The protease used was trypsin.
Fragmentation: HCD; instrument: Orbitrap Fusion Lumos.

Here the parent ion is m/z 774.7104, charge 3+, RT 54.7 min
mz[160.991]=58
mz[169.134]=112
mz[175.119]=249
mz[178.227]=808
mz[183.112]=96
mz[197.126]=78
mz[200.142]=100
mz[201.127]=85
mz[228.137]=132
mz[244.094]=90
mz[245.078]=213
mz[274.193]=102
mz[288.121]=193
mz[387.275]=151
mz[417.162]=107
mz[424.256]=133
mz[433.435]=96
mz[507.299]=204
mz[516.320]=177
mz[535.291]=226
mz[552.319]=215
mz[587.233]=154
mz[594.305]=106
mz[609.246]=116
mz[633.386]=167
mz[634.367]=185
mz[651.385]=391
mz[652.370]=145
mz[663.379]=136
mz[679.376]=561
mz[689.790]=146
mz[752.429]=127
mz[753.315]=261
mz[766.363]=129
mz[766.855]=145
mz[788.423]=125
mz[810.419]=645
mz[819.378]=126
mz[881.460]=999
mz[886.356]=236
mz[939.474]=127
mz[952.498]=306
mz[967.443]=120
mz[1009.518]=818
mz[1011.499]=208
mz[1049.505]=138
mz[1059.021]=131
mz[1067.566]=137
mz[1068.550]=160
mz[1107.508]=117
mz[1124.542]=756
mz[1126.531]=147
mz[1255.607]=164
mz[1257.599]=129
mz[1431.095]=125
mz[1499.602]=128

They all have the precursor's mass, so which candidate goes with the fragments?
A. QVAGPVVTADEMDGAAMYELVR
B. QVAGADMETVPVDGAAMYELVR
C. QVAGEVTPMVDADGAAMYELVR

Answer: A, QVAGPVVTADEMDGAAMYELVR. Totals of matched b and y ions: 14 for A, 11 for B and 12 for C.

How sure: very high, 99%
Labelled peaks: 175.119 y1; 200.142 a2; 228.137 b2; 244.094 internal-DGA; 245.078 internal-DE; 274.193 y2; 288.121 internal-TAD; 387.275 y3; 417.162 internal-TADE; 516.320 y4; 535.291 b6-NH3; 552.319 b6; 633.386 b7-H2O; 634.367 b7-NH3; 651.385 b7; 679.376 y5; 752.429 b8; 810.419 y6; 881.460 y7; 952.498 y8; 1009.518 y9; 1049.505 b11-H2O; 1107.508 y10-NH3; 1124.542 y10; 1255.607 y11